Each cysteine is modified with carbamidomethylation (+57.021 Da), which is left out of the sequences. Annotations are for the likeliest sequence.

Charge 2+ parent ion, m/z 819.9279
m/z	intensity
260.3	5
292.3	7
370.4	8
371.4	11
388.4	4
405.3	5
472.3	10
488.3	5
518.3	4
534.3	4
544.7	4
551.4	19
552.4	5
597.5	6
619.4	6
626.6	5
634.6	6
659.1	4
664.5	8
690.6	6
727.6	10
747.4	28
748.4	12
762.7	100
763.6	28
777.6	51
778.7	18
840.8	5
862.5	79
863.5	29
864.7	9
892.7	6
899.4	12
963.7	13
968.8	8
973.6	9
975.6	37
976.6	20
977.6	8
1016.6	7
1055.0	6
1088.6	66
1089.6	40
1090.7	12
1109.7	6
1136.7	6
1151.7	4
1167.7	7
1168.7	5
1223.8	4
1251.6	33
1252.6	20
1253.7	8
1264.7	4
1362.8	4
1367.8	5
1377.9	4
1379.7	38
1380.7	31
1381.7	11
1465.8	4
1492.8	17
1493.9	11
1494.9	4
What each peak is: 260.3 -> y_2, 370.4 -> y_3-H2O, 388.4 -> y_3, 472.3 -> b_4, 488.3 -> b_8²⁺, 534.3 -> y_4-NH3, 551.4 -> y_4, 552.4 -> y_4 iso1, 619.4 -> b_5, 664.5 -> y_5, 747.4 -> b_6, 748.4 -> b_6 iso1, 762.7 -> y_12²⁺, 777.6 -> y_6, 778.7 -> y_6 iso1, 862.5 -> b_7, 863.5 -> b_7 iso1, 975.6 -> b_8, 976.6 -> b_8 iso1, 1088.6 -> b_9, 1089.6 -> b_9 iso1, 1167.7 -> y_9, 1168.7 -> y_9 iso1, 1223.8 -> a_10, 1251.6 -> b_10, 1252.6 -> b_10 iso1, 1362.8 -> b_11-NH3, 1367.8 -> y_11, 1379.7 -> b_11, 1380.7 -> b_11 iso1, 1492.8 -> b_12, 1493.9 -> b_12 iso1
Proposed peptide: DRAEFQDLLYQIK (confidence 0.99)
Chemical formula: C74H115N19O23
Theoretical neutral mass: 1637.8413 Da
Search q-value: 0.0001
Precursor neutral mass: 1637.841 Da

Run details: The peptides result from digestion with trypsin. Spectra from LTQ Orbitrap Velos. Expect fragment mass errors of up to 0.5 m/z.